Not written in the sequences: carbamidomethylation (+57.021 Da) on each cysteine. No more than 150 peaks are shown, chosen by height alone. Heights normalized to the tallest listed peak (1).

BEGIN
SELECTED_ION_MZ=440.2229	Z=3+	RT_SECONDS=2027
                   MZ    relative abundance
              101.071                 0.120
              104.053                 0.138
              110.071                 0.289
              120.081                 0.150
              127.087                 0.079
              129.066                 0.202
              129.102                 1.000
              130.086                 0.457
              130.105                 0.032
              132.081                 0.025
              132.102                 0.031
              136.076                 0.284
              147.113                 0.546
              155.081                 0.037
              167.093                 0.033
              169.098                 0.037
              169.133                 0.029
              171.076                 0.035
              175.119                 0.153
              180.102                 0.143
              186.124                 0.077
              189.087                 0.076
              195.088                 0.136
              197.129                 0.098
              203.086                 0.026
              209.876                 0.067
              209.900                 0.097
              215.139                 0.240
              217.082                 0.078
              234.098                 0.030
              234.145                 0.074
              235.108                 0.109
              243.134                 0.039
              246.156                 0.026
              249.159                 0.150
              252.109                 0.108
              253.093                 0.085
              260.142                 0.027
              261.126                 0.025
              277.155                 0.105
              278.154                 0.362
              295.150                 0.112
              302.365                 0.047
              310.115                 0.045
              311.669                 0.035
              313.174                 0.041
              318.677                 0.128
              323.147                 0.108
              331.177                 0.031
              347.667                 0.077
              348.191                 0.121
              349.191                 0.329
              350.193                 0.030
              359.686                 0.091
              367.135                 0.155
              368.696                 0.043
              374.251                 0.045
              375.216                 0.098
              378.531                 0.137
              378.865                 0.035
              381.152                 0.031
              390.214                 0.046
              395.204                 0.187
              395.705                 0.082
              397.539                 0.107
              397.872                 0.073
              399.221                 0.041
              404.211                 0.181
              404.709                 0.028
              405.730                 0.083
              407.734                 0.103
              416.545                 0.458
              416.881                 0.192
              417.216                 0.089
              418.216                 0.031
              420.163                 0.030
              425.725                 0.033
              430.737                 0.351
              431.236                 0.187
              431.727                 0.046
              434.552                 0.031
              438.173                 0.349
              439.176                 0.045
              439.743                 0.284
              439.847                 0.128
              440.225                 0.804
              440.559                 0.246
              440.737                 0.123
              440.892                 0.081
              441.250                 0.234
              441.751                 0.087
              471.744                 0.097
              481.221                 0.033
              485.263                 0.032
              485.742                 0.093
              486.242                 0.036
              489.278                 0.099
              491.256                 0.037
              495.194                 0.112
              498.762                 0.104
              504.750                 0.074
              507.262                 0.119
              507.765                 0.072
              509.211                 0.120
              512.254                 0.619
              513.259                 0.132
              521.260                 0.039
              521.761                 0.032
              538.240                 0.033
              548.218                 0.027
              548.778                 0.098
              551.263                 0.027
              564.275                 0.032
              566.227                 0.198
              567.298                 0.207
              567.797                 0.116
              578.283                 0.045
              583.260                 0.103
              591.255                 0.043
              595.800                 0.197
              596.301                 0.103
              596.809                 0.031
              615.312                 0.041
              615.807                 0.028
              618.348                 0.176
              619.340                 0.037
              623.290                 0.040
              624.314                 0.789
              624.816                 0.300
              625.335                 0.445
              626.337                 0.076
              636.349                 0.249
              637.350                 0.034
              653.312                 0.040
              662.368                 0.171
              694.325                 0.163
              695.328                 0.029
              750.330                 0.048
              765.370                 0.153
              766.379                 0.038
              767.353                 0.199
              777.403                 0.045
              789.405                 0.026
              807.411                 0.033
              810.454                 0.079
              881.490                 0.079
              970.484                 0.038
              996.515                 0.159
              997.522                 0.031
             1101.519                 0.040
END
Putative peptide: AGGHDAGKLYAMK
Match probability: 0.99
Mods: none | Chemical formula: C57H91N17O17S | Monoisotopic mass: 1317.6500 Da | Mass error: -2.3 ppm | Backbone bonds with an ion: 12 of 12 | Neutral mass: 1317.647 Da | Order not shown by the fragments: none
Ion assignments: 101.071 = a2; 104.053 = imm M; 110.071 = imm H; 129.066 = b2; 129.102 = y1-H2O; 130.086 = y1-NH3; 130.105 = y1-H2O iso1; 136.076 = imm Y; 147.113 = y1; 167.093 = int. GH-CO; 186.124 = int. GK; 195.088 = int. GH; 203.086 = int. AM; 235.108 = int. YA; 249.159 = int. LY-CO; 252.109 = int. GGH; 253.093 = int. HD; 260.142 = y2-H2O; 261.126 = y2-NH3; 277.155 = int. LY; 278.154 = y2; 295.150 = a4; 310.115 = int. GHD; 313.174 = y5(2+); 323.147 = b4; 331.177 = y3-H2O; 347.667 = b8(2+); 348.191 = int. LYA; 349.191 = y3; 350.193 = y3 iso1; 367.135 = int. GGHD; 378.531 = y10(3+); 378.865 = y10(3+) iso1; 381.152 = int. GHDA; 395.204 = b9-H2O(2+); 395.705 = b9-H2O(2+) iso1; 397.539 = y11(3+); 397.872 = y11(3+) iso1; 404.211 = b9(2+); 404.709 = b9(2+) iso1; 405.730 = y7(2+); 416.545 = y12(3+); 416.881 = y12(3+) iso1; 417.216 = y12(3+) iso2; 420.163 = b5-H2O; 434.552 = parent-NH3(3+); 438.173 = b5; 439.176 = b5 iso1; 440.225 = parent(3+); 440.559 = parent(3+) iso1; 440.892 = parent(3+) iso2; 485.742 = b10(2+); 486.242 = b10(2+) iso1; 498.762 = y9(2+); 509.211 = b6; 512.254 = y4; 513.259 = y4 iso1; 521.260 = b11(2+); 521.761 = b11(2+) iso1; 538.240 = a7; 548.218 = b7-H2O; 566.227 = b7; 567.298 = y10(2+); 567.797 = y10(2+) iso1; 595.800 = y11(2+); 596.301 = y11(2+) iso1; 615.312 = y12-H2O(2+); 624.314 = y12(2+); 624.816 = y12(2+) iso1; 625.335 = y5; 626.337 = y5 iso1; 694.325 = b8; 695.328 = b8 iso1; 789.405 = b9-H2O; 807.411 = b9; 810.454 = y7; 881.490 = y8; 970.484 = b10; 996.515 = y9; 997.522 = y9 iso1

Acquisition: The origin of the sample is Homo sapiens. The proteins were cleaved with trypsin. The peptide ions were fragmented by HCD.